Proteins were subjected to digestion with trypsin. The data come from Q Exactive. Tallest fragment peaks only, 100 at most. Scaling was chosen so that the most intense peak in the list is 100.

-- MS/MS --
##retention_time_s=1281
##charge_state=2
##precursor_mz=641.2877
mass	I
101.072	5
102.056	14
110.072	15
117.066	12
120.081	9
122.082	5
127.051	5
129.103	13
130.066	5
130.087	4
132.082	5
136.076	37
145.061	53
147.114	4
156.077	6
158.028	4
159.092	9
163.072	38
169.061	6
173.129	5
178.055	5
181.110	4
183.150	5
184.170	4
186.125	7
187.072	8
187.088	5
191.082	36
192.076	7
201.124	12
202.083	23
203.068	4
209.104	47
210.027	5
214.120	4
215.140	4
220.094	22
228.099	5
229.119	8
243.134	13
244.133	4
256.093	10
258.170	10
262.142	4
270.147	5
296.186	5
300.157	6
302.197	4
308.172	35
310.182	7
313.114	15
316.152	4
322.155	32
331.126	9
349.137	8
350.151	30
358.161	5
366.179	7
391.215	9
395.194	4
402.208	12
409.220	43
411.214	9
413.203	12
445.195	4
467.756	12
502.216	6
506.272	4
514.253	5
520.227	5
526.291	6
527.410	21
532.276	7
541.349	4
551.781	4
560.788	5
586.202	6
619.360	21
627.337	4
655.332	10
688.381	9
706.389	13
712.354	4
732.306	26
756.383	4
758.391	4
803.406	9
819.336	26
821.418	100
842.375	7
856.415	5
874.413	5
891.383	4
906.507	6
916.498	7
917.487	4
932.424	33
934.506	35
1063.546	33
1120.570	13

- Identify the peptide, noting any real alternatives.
  YWLSPDEEDK (very strong)

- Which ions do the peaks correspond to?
  102.056 = imm. E; 129.103 = y1-H2O+; 130.087 = y1-NH3+; 136.076 = imm. Y; 147.114 = y1+; 159.092 = imm. W; 244.133 = y2-H2O+; 262.142 = y2+; 322.155 = a2+; 350.151 = b2+; 502.216 = y4-H2O+; 520.227 = y4+; 732.306 = y6+; 819.336 = y7+; 891.383 = b7+; 932.424 = y8+

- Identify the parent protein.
  Sperm microtubule inner protein 6 (SPMIP6, Q2MH31), residues 87 to 96.

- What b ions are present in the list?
  b2 and b7.